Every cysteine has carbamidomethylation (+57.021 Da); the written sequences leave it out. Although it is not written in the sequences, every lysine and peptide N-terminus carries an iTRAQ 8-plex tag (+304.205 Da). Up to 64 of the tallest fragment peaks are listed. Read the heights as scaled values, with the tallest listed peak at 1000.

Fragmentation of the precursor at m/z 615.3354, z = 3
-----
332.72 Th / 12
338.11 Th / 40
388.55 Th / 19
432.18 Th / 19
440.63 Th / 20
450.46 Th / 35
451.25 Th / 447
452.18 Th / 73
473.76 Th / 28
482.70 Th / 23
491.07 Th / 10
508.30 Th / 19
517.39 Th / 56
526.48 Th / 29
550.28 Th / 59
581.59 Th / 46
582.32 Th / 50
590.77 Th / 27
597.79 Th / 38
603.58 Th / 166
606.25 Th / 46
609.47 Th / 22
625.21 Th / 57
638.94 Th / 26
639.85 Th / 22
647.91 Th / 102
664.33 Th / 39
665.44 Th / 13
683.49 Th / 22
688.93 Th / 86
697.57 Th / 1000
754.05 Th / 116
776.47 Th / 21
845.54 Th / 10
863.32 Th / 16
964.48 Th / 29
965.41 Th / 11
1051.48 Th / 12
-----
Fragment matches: 451.25: y1, 452.18: y1 M+1, 473.76: b6-H2O++, 517.39: b7-H2O++, 550.28: y2, 590.77: b8++, 609.47: parent-H2O+++, 638.94: b9-H2O++, 647.91: b9++, 664.33: y3, 665.44: y3 M+1, 697.57: b10++, 1051.48: b7
Likeliest peptide: LDQDSTSENVK [99%]
PTMs: only the fixed ones | Molecular formula: C63[13C]14H130N20[15N]2O29 | Theoretical neutral mass: 1842.9784 Da | Error: +3.2 ppm | Explained intensity: 66% | Species: Saccharomyces cerevisiae | Order taken from the database: L1-S7

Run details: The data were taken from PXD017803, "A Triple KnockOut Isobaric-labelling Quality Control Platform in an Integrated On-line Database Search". The sample material stems from Saccharomyces cerevisiae. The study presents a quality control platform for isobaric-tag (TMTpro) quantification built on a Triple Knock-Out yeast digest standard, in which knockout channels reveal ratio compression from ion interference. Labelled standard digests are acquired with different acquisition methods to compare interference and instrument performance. Yeast digests labelled with TMTpro following the SL-TMT protocol; analysed on Orbitrap Fusion/Fusion Lumos by real-time search SPS-MS3 or high-resolution MS2. The proteins were cleaved with trypsin. Fragmentation type: CID. Fragments were measured at unit resolution, so match them within 0.5 m/z.